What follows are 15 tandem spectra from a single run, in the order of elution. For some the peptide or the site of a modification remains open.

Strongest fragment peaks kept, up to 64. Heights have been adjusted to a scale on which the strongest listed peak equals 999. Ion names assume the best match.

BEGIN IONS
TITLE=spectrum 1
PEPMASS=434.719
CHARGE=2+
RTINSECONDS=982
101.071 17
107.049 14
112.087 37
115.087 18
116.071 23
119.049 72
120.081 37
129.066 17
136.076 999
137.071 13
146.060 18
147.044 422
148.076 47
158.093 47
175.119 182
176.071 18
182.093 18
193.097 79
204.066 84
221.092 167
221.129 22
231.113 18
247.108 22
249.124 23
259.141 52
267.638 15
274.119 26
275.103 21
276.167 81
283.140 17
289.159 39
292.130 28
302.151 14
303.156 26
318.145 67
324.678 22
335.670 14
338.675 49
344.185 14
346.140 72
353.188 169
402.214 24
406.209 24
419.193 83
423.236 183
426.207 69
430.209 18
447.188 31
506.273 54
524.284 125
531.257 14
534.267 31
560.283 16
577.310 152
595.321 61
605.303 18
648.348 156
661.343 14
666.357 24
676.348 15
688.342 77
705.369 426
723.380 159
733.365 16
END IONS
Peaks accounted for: none made
Peptide: unknown
Observed mass: 867.423 Da

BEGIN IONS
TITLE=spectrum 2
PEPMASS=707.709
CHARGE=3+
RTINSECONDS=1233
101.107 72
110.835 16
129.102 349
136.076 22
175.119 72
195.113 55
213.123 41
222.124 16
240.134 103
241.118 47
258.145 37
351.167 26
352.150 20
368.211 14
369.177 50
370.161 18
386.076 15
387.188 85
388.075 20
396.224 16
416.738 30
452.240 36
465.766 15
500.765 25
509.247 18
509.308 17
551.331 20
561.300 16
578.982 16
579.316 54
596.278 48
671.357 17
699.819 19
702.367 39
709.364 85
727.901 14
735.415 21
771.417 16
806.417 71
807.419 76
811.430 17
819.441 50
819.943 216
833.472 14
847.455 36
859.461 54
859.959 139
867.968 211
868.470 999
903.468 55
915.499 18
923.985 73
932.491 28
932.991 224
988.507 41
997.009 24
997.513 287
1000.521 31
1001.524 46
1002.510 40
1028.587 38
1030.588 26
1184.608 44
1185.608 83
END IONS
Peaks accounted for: 175.119 -> y1 +R, 509.247 -> y5, 596.278 -> y6 +S, 709.364 -> y7 +I, 806.417 -> y8 +P, 903.468 -> y9 +P, 452.240 -> y9++, 1000.521 -> y10 +P, 500.765 -> y10++, 1184.608 -> y12 +P[Oxidation]A, 819.441 -> y16++, 867.968 -> y17++ +P, 578.982 -> y17+++, 932.491 -> y18++ +E, 997.009 -> y19++ +E, 258.145 -> b2 +KE, 387.188 -> b3 +E, 561.300 -> b10++, 859.461 -> y17-NH3++, 240.134 -> b2-H2O, 241.118 -> b2-NH3, 369.177 -> b3-H2O, 370.161 -> b3-NH3, 101.107 -> a1, 551.331 -> PPSLR internal, 136.076 -> imm Y
Peptide: KEEPPSLRP[Oxidation]APPPISGGGYR
Match confidence: 70%
Observed mass: 2120.105 Da

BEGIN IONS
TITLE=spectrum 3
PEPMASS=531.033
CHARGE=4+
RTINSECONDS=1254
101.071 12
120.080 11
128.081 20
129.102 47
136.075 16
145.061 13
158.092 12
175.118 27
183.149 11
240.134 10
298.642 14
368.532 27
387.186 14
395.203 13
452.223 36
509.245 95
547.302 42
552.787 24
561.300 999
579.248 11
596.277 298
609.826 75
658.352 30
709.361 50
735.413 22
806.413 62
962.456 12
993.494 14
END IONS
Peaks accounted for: 175.118 -> y1 +R, 395.203 -> y3 +GY, 452.223 -> y4 +G, 509.245 -> y5 +G, 596.277 -> y6 +S, 298.642 -> y6++, 709.361 -> y7 +I, 806.413 -> y8 +P, 387.186 -> b3 +KEE, 561.300 -> b10++, 609.826 -> b11++ +P, 658.352 -> b12++ +P, 158.092 -> y1-NH3, 579.248 -> y6-NH3, 240.134 -> b2-H2O, 552.787 -> b10-NH3++, 145.061 -> SG internal, 136.075 -> imm Y
Peptide: KEEPPSLRP[Oxidation]APPPISGGGYR
Match confidence: 25%
Next best: KEEP[Oxidation]PSLRPAPPPISGGGYR, probability 25%; KEEPP[Oxidation]SLRPAPPPISGGGYR, probability 25%
Positional isomers that this scan does not fully resolve.
Observed mass: 2120.103 Da

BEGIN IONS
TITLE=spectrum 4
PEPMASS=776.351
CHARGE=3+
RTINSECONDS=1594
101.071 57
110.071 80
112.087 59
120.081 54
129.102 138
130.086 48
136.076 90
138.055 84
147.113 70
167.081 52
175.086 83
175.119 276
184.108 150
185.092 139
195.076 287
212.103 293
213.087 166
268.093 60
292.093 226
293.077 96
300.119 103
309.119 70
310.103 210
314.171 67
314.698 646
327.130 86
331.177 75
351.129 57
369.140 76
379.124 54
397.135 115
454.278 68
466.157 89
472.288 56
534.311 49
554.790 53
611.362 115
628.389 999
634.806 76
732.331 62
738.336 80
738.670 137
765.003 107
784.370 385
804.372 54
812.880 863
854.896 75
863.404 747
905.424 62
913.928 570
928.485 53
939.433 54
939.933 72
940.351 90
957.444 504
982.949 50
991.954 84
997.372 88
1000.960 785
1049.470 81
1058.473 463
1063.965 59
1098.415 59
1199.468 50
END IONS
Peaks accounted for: 175.119 -> y1 +R, 628.389 -> y5, 314.698 -> y5++, 554.790 -> y9++, 634.806 -> y10++ +C[Carbamidomethyl], 784.370 -> y12++ +PW[Oxidation], 812.880 -> y13++ +G, 863.404 -> y14++ +T, 913.928 -> y15++ +T, 957.444 -> y16++ +S, 1000.960 -> y17++ +S, 1058.473 -> y18++ +D, 738.336 -> y19+++ +P, 212.103 -> b2 +NP, 327.130 -> b3 +D, 611.362 -> y5-NH3, 928.485 -> y8-NH3, 804.372 -> y13-NH3++, 854.896 -> y14-NH3++, 991.954 -> y17-H2O++, 1049.470 -> y18-H2O++, 195.076 -> b2-NH3, 309.119 -> b3-H2O, 310.103 -> b3-NH3, 397.135 -> b4-NH3, 184.108 -> a2, 185.092 -> PD-CO internal, 213.087 -> PD internal, 300.119 -> PDS internal, 454.278 -> PTVR internal, 112.087 -> imm R-NH3, 136.076 -> imm Y, 738.670 -> y19+++ isotope
Peptide: NPDSSTTGPW[Oxidation]C[Carbamidomethyl]YTTDPTVRR
Match confidence: 55%
Next best: NPDSSTTGP[Oxidation]WC[Carbamidomethyl]YTTDPTVRR, probability 15%
Positional isomers that this scan does not fully resolve.
Observed mass: 2326.031 Da

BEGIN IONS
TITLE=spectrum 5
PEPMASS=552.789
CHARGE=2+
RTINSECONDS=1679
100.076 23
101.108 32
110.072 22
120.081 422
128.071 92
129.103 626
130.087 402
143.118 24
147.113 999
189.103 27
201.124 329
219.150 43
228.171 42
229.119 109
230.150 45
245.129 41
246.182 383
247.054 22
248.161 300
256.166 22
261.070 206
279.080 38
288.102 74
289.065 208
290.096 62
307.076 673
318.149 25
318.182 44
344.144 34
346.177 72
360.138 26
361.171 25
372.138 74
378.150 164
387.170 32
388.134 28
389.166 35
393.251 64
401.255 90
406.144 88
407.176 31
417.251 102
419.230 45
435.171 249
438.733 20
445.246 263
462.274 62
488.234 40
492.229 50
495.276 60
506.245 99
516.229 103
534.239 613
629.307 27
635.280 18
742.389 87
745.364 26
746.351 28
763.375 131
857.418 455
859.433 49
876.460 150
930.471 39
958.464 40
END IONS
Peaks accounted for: 147.113 -> y1 +K, 248.161 -> y2 +T, 763.375 -> y6, 876.460 -> y7 +L, 438.733 -> y7++, 495.276 -> y8++ +L, 229.119 -> b2 +DL, 742.389 -> b6, 857.418 -> b7 +D, 958.464 -> b8 +T, 129.103 -> y1-H2O, 130.087 -> y1-NH3, 230.150 -> y2-H2O, 745.364 -> y6-H2O, 746.351 -> y6-NH3, 859.433 -> y7-NH3, 201.124 -> a2, 930.471 -> a8, 101.108 -> imm K, 120.081 -> imm F
Peptide: DLLFRD[Dehydrated]DTK
Match confidence: 80%
Next best: DLLFRDD[Dehydrated]TK, probability 10%
Positional isomers that this scan does not fully resolve.
Observed mass: 1103.563 Da

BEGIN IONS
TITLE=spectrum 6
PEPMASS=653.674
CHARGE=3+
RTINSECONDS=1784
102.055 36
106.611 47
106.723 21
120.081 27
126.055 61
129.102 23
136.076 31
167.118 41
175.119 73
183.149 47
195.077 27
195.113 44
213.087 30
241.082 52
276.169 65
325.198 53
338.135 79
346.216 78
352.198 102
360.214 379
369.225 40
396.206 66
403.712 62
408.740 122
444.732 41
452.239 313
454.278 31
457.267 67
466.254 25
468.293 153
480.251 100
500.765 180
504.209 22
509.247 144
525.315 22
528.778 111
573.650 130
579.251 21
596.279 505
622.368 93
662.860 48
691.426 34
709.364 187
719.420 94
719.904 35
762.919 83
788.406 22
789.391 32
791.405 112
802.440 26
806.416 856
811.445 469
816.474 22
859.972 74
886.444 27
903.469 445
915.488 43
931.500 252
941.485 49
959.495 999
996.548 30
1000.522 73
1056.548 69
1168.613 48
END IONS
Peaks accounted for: 175.119 -> y1 +R, 509.247 -> y5, 596.279 -> y6 +S, 709.364 -> y7 +I, 806.416 -> y8 +P, 403.712 -> y8++, 903.469 -> y9 +P, 452.239 -> y9++, 1000.522 -> y10 +P, 500.765 -> y10++, 1168.613 -> y12 +PA, 662.860 -> y13++ +R, 762.919 -> y15++ +SL, 811.445 -> y16++ +P, 859.972 -> y17++ +P, 573.650 -> y17+++, 915.488 -> y18++ +E[Dehydrated], 241.082 -> b2 +EE[Dehydrated], 338.135 -> b3 +P, 791.405 -> b7, 396.206 -> b7++, 444.732 -> b8++ +P, 959.495 -> b9 +A, 480.251 -> b9++, 1056.548 -> b10 +P, 528.778 -> b10++, 579.251 -> y6-NH3, 788.406 -> y8-H2O, 789.391 -> y8-NH3, 886.444 -> y9-NH3, 802.440 -> y16-H2O++, 504.209 -> b5-H2O, 941.485 -> b9-H2O, 102.055 -> a1, 213.087 -> a2, 931.500 -> a9, 167.118 -> PP-CO internal, 195.113 -> PP internal, 325.198 -> RPA internal, 454.278 -> PSLR internal, 622.368 -> PSLRPA internal, 136.076 -> imm Y
Peptide: EE[Dehydrated]PPSLRPAPPPISGGGYR
Match confidence: 75%
Next best: E[Dehydrated]EPPSLRPAPPPISGGGYR, probability 10%
Positional isomers that this scan does not fully resolve.
Protein match: Fibrinogen beta chain (Fgb, Q8K0E8)
Observed mass: 1958.000 Da

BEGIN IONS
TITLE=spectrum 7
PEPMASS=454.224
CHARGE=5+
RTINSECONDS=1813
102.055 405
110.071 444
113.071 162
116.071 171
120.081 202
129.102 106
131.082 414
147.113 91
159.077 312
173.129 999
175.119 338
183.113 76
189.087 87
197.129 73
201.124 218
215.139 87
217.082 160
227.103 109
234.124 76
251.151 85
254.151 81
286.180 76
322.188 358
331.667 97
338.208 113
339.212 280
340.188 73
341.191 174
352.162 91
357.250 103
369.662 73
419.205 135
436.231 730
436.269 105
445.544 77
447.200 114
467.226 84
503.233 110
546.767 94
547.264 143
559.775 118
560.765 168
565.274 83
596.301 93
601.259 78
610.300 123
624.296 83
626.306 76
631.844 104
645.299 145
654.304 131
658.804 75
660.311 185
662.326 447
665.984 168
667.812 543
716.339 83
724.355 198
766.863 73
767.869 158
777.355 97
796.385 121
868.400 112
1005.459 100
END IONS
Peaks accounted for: 175.119 -> y1 +R, 322.188 -> y2 +F, 436.231 -> y3 +N, 565.274 -> y4 +E, 662.326 -> y5 +P, 331.667 -> y5++, 777.355 -> y6 +D, 665.984 -> y16+++, 159.077 -> b2 +AS, 419.205 -> y3-NH3, 547.264 -> y4-H2O, 645.299 -> y5-NH3, 254.151 -> b3-H2O, 131.082 -> a2, 352.162 -> HVD internal, 467.226 -> SELH internal, 102.055 -> imm E, 110.071 -> imm H, 120.081 -> imm F
Peptide: ASLSELHC[Carbamidomethyl]DKLHVDPENFR
Match confidence: 90%
PTMs: carbamidomethylation on C8
Monoisotopic mass: 2266.0801 Da
Observed mass: 2266.084 Da
Termini: one end was not made by the enzyme
Residues whose order the peaks leave open: A1-S2, S4-V13

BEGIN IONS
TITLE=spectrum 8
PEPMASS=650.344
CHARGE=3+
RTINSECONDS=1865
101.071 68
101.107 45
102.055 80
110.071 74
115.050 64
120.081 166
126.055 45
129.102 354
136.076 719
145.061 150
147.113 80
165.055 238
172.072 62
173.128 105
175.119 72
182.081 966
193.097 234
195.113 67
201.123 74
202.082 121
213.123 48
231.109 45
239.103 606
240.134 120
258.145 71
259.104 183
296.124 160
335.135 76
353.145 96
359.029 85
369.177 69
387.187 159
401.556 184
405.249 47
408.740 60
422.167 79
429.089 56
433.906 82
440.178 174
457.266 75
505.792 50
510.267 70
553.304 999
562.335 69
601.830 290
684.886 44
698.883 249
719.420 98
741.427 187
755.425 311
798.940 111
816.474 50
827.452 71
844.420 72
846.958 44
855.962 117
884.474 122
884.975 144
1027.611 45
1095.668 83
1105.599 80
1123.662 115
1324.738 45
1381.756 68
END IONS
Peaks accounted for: 182.081 -> y1 +Y, 239.103 -> y2 +G, 296.124 -> y3 +G, 353.145 -> y4 +G, 440.178 -> y5 +S, 844.420 -> y9, 258.145 -> b2 +KE, 387.187 -> b3 +E, 1105.599 -> b10, 553.304 -> b10++, 601.830 -> b11++ +P, 698.883 -> b13++ +PP, 755.425 -> b14++ +I, 798.940 -> b15++ +S, 827.452 -> b16++ +G, 855.962 -> b17++ +G, 884.474 -> b18++ +G, 335.135 -> y4-H2O, 422.167 -> y5-H2O, 240.134 -> b2-H2O, 369.177 -> b3-H2O, 846.958 -> b17-H2O++, 101.107 -> a1, 115.050 -> GG internal, 145.061 -> SG internal, 172.072 -> GGG internal, 173.128 -> SL-CO internal, 195.113 -> PP internal, 201.123 -> SL internal, 202.082 -> SGG internal, 259.104 -> SGGG internal, 405.249 -> PPPI internal, 102.055 -> imm E, 136.076 -> imm Y, 884.975 -> b18++ isotope
Peptide: KEEPPSLRPAPPPISGGGY
Match confidence: 99%
PTMs: none
Monoisotopic mass: 1948.0054 Da
Protein match: Fibrinogen beta chain (Fgb, Q8K0E8)
Observed mass: 1948.010 Da
Termini: one end was not made by the enzyme
Residues whose order the peaks leave open: K1-E2, P4-A10

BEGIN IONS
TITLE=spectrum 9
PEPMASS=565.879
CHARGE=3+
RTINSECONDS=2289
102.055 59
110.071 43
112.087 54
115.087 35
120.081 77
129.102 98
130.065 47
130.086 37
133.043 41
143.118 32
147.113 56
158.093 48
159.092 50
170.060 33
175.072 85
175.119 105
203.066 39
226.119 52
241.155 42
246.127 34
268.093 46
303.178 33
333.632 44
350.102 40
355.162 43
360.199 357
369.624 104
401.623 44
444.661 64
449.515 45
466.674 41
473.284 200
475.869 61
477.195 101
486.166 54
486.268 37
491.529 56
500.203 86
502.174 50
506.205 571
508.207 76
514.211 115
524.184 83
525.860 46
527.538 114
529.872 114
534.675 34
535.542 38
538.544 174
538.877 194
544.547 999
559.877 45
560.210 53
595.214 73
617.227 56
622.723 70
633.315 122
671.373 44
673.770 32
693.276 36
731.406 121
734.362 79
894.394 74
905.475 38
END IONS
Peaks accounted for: 175.119 -> y1 +R, 303.178 -> y3 +AG, 360.199 -> y4 +G, 473.284 -> y5 +I, 633.315 -> y6 +C[Carbamidomethyl], 734.362 -> y7 +T, 894.394 -> y8 +C[Carbamidomethyl], 524.184 -> y9++ +D[Cation:Ca], 617.227 -> y10++ +W, 673.770 -> y11++ +I, 449.515 -> y11+++, 527.538 -> y13+++ +SM[Oxidation], 203.066 -> b2 +DS, 350.102 -> b3 +M[Oxidation], 158.093 -> y1-NH3, 175.072 -> a2, 544.547 -> precursor-CH4SO+++, 559.877 -> precursor-H2O+++, 560.210 -> precursor-NH3+++, 112.087 -> imm R-NH3, 133.043 -> imm C(cam), 159.092 -> imm W
Peptide: DSM[Oxidation]IWDC[Carbamidomethyl]TC[Carbamidomethyl]IGAGR with a calcium ion in place of two protons (+37.947 Da); the site is not settled
Match confidence: 90%
Protein match: Fibronectin (Fn1, P11276)
Observed mass: 1694.615 Da

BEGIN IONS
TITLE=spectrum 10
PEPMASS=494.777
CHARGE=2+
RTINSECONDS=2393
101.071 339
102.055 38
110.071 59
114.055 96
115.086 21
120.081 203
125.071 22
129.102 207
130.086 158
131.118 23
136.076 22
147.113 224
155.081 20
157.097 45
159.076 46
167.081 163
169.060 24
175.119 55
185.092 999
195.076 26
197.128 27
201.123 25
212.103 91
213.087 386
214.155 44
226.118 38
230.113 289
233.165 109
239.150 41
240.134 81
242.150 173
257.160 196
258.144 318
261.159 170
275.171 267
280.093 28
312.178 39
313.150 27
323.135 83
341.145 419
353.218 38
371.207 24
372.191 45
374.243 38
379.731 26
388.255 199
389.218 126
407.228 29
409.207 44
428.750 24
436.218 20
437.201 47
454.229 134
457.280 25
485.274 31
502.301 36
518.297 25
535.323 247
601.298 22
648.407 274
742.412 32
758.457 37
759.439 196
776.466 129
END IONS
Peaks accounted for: 147.113 -> y1 +K, 275.171 -> y2 +Q, 388.255 -> y3 +I, 535.323 -> y4 +F, 648.407 -> y5 +L, 776.466 -> y6 +Q, 213.087 -> b2 +[Delta:H(2)C(2)]-DA, 341.145 -> b3 +Q, 454.229 -> b4 +L, 601.298 -> b5 +F, 129.102 -> y1-H2O, 130.086 -> y1-NH3, 257.160 -> y2-H2O, 258.144 -> y2-NH3, 518.297 -> y4-NH3, 759.439 -> y6-NH3, 195.076 -> b2-H2O, 323.135 -> b3-H2O, 436.218 -> b4-H2O, 437.201 -> b4-NH3, 114.055 -> a1, 185.092 -> a2, 313.150 -> a3, 214.155 -> QL-CO internal, 233.165 -> LF-CO internal, 242.150 -> QL internal, 261.159 -> LF internal, 374.243 -> LFI internal, 389.218 -> QLF internal, 502.301 -> QLFI internal, 101.071 -> imm Q, 120.081 -> imm F
Peptide: [Delta:H(2)C(2)]-DAQLFIQK
Match confidence: 80%
Observed mass: 987.539 Da

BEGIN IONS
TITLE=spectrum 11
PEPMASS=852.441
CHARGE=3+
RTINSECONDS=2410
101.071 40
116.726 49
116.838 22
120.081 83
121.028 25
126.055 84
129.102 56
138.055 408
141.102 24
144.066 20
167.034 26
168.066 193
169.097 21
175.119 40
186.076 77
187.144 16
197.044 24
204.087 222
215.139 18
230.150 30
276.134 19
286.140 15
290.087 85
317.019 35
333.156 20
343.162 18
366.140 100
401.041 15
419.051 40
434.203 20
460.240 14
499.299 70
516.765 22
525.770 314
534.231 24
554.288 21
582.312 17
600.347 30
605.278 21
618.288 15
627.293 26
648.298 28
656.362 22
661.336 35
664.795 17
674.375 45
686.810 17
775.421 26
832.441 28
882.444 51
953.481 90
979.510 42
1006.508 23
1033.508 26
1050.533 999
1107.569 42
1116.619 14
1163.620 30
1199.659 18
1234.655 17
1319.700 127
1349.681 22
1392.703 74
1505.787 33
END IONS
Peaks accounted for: 175.119 -> y1 +R, 499.299 -> y4 +PVQ, 600.347 -> y5 +T, 882.444 -> y8 +N[Ammonia-loss]GQ, 953.481 -> y9 +A, 1050.533 -> y10 +P, 525.770 -> y10++, 1163.620 -> y11 +I, 582.312 -> y11++, 1234.655 -> y12 +A, 1349.681 -> y13 +D, 230.150 -> b2 +TK, 460.240 -> b4 +TE, 674.375 -> b6 +TI, 775.421 -> b7 +T, 832.441 -> b8 +G, 979.510 -> b9 +F, 1107.569 -> b10 +Q, 554.288 -> b10++, 661.336 -> b12++ +VD, 1392.703 -> b13 +A, 1505.787 -> b14 +I, 1033.508 -> y10-NH3, 516.765 -> y10-H2O++, 656.362 -> b6-H2O, 141.102 -> PA-CO internal, 169.097 -> PA internal, 187.144 -> TI-CO internal, 215.139 -> TI internal, 276.134 -> FQ internal, 286.140 -> VDA internal, 333.156 -> GFQ internal, 343.162 -> QVD internal, 434.203 -> TGFQ internal, 101.071 -> imm Q, 120.081 -> imm F
Peptide: TKTETITGFQVDAIPAN[Ammonia-loss]GQTPVQR
Match confidence: 50%
Next best: TKTETITGFQVDAIPANGQ[Ammonia-loss]TPVQR, probability 25%
Positional isomers that this scan does not fully resolve.
Observed mass: 2554.301 Da

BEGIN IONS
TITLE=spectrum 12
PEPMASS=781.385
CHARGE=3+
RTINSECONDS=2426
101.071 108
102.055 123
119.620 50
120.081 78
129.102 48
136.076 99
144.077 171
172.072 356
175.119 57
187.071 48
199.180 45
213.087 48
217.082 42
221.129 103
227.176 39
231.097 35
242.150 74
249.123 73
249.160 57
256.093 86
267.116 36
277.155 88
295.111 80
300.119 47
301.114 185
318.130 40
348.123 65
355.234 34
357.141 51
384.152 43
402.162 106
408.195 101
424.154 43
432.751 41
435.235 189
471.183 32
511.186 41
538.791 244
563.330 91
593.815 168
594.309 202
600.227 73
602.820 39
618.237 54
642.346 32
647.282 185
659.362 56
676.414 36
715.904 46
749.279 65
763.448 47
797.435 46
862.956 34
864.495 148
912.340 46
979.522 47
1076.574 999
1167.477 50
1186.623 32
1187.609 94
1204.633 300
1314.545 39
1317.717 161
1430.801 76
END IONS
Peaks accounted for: 175.119 -> y1 +R, 435.235 -> y3 +PY, 563.330 -> y4 +K, 676.414 -> y5 +I, 763.448 -> y6 +S, 864.495 -> y7 +T, 432.751 -> y7++, 979.522 -> y8 +D, 1076.574 -> y9 +P, 538.791 -> y9++, 1204.633 -> y10 +Q, 602.820 -> y10++, 1317.717 -> y11 +I, 659.362 -> y11++, 1430.801 -> y12 +L, 715.904 -> y12++, 797.435 -> y13++ +Y, 862.956 -> y14++ +M, 172.072 -> b2 +[Carbamidomethyl]-GG, 301.114 -> b3 +E, 402.162 -> b4 +T, 618.237 -> b6 +SE, 749.279 -> b7 +M, 912.340 -> b8 +Y, 1186.623 -> y10-H2O, 1187.609 -> y10-NH3, 593.815 -> y10-H2O++, 594.309 -> y10-NH3++, 384.152 -> b4-H2O, 471.183 -> b5-H2O, 600.227 -> b6-H2O, 144.077 -> a2, 187.071 -> GE internal, 199.180 -> LI-CO internal, 213.087 -> PD internal, 217.082 -> SE internal, 227.176 -> LI internal, 231.097 -> ET internal, 242.150 -> IQ internal, 249.160 -> YL-CO internal, 267.116 -> MY-CO internal, 277.155 -> YL internal, 295.111 -> MY internal, 300.119 -> ETS-H2O internal, 318.130 -> ETS internal, 348.123 -> SEM internal, 355.234 -> LIQ internal, 408.195 -> MYL internal, 424.154 -> EMY internal, 511.186 -> SEMY internal, 642.346 -> PDTSIK internal, 101.071 -> imm Q, 102.055 -> imm E, 136.076 -> imm Y
Peptide: [Carbamidomethyl]-GGETSEMYLIQPDTSIKPYR
Match confidence: 75%
Observed mass: 2341.133 Da

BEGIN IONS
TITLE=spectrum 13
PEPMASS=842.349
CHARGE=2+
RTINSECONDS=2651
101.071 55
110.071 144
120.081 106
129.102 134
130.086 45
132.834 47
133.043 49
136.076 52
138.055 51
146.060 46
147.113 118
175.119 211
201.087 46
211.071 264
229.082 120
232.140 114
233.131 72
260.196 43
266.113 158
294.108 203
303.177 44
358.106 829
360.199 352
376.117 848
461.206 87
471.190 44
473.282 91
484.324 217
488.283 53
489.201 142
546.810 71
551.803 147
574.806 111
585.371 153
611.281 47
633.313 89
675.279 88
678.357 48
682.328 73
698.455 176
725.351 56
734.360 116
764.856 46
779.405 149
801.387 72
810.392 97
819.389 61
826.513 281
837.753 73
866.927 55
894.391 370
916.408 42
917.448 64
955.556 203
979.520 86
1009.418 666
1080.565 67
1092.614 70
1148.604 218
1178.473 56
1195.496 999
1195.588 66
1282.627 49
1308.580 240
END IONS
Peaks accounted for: 175.119 -> y1 +R, 232.140 -> y2 +G, 303.177 -> y3 +A, 360.199 -> y4 +G, 473.282 -> y5 +I, 633.313 -> y6 +C[Carbamidomethyl], 734.360 -> y7 +T, 894.391 -> y8 +C[Carbamidomethyl], 1009.418 -> y9 +D, 1195.496 -> y10 +W, 1308.580 -> y11 +I, 229.082 -> b2 +[Delta:H(2)C(2)]-DS, 376.117 -> b3 +M[Oxidation], 489.201 -> b4 +I, 675.279 -> b5 +W, 1178.473 -> y10-NH3, 211.071 -> b2-H2O, 358.106 -> b3-H2O, 471.190 -> b4-H2O, 611.281 -> b5-CH4SO, 201.087 -> a2, 461.206 -> a4, 133.043 -> imm C(cam)
Peptide: [Delta:H(2)C(2)]-DSM[Oxidation]IWDC[Carbamidomethyl]TC[Carbamidomethyl]IGAGR
Match confidence: 85%
PTMs: an acetaldehyde adduct on the N-terminus, oxidation on M3, carbamidomethylation on C7 and carbamidomethylation on C9
Monoisotopic mass: 1682.6851 Da
Protein match: Fibronectin (Fn1, P11276)
Observed mass: 1682.683 Da
Residues whose order the peaks leave open: D1-S2

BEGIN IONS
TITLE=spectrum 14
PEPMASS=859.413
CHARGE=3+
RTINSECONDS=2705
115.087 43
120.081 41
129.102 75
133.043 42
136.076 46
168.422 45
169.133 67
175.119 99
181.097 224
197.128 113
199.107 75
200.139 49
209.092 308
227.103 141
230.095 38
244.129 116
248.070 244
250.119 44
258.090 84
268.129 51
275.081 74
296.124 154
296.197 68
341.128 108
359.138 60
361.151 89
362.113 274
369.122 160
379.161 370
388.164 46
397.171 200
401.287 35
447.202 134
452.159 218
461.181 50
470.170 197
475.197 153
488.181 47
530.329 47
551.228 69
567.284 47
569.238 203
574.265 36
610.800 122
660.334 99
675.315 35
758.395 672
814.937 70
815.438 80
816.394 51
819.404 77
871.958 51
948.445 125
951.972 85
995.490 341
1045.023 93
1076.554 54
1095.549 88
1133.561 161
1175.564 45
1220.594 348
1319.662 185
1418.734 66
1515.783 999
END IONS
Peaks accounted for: 175.119 -> y1 +R, 401.287 -> y3 +II, 530.329 -> y4 +E, 819.404 -> y6 +C[Carbamidomethyl]E, 948.445 -> y7 +E, 1133.561 -> y9 +GK, 567.284 -> y9++, 1220.594 -> y10 +S, 610.800 -> y10++, 1319.662 -> y11 +V, 660.334 -> y11++, 1418.734 -> y12 +V, 1515.783 -> y13 +P, 758.395 -> y13++, 814.937 -> y14++ +I, 871.958 -> y15++ +N, 951.972 -> y16++ +C[Carbamidomethyl], 995.490 -> y17++ +S, 1045.023 -> y18++ +V, 1095.549 -> y19++ +T, 1175.564 -> y20++ +C[Carbamidomethyl], 816.394 -> y21+++ +P, 227.103 -> b2 +[Formyl]-TP, 488.181 -> b4 +C[Carbamidomethyl]T, 209.092 -> b2-H2O, 369.122 -> b3-H2O, 470.170 -> b4-H2O, 569.238 -> b5-H2O, 199.107 -> a2, 359.138 -> a3, 169.133 -> PV-CO internal, 197.128 -> PV internal, 230.095 -> PC[Carbamidomethyl]-CO internal, 244.129 -> VSG internal, 248.070 -> SC[Carbamidomethyl] internal, 258.090 -> PC[Carbamidomethyl] internal, 275.081 -> C[Carbamidomethyl]N internal, 296.197 -> PVV internal, 362.113 -> SC[Carbamidomethyl]N internal, 388.164 -> C[Carbamidomethyl]NI internal, 461.181 -> VSC[Carbamidomethyl]N internal, 475.197 -> SC[Carbamidomethyl]NI internal, 133.043 -> imm C(cam), 815.438 -> y14++ isotope
Peptide: [Formyl]-TPC[Carbamidomethyl]TVSC[Carbamidomethyl]NIPVVSGKEC[Carbamidomethyl]EEIIR
Match confidence: 65%
Next best: T[Formyl]PC[Carbamidomethyl]TVSC[Carbamidomethyl]NIPVVSGKEC[Carbamidomethyl]EEIIR, probability 20%
Positional isomers that this scan does not fully resolve.
Protein match: Fibrinogen beta chain (Fgb, Q8K0E8)
Observed mass: 2575.217 Da

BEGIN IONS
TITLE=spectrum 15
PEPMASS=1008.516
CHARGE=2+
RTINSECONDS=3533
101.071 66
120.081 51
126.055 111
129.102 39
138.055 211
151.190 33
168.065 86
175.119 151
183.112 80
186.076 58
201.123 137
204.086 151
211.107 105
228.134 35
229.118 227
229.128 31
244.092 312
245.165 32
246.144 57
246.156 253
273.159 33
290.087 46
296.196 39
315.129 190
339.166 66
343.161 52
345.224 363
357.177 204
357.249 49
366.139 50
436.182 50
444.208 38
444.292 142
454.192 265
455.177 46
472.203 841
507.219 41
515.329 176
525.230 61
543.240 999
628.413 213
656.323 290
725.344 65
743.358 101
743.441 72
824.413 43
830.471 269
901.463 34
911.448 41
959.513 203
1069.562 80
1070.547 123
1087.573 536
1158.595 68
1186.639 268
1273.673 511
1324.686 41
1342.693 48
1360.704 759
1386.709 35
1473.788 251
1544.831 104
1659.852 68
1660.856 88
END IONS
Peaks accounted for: 175.119 -> y1 +R, 246.156 -> y2 +A, 345.224 -> y3 +V, 444.292 -> y4 +V, 515.329 -> y5 +A, 628.413 -> y6 +I, 743.441 -> y7 +D, 830.471 -> y8 +S, 959.513 -> y9 +E, 1087.573 -> y10 +Q, 1186.639 -> y11 +V, 1273.673 -> y12 +S, 1360.704 -> y13 +S, 1473.788 -> y14 +L, 1544.831 -> y15 +A, 1659.852 -> y16 +D, 229.118 -> b2 +[Formyl]-TV, 357.177 -> b3 +Q, 472.203 -> b4 +D, 543.240 -> b5 +A, 656.323 -> b6 +L, 743.358 -> b7 +S, 229.128 -> y2-NH3, 1069.562 -> y10-H2O, 1070.547 -> y10-NH3, 1342.693 -> y13-H2O, 211.107 -> b2-H2O, 339.166 -> b3-H2O, 454.192 -> b4-H2O, 455.177 -> b4-NH3, 525.230 -> b5-H2O, 725.344 -> b7-H2O, 911.448 -> b9-H2O, 201.123 -> a2, 444.208 -> a4, 228.134 -> VQ internal, 244.092 -> QD internal, 315.129 -> QDA internal, 343.161 -> VQD internal, 101.071 -> imm Q, 1660.856 -> y16 isotope
Peptide: [Formyl]-TVQDALSSVQESDIAVVAR
Match confidence: 55%
Next best: T[Formyl]VQDALSSVQESDIAVVAR, probability 25%
Positional isomers that this scan does not fully resolve.
Protein match: Apolipoprotein C-III (Apoc3, P33622)
Observed mass: 2015.017 Da

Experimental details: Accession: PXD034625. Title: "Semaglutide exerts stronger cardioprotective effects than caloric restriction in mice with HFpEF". Source species: Mus musculus. Sample conditions: material: blood plasma. Protein cleavage by trypsin. These are HCD spectra.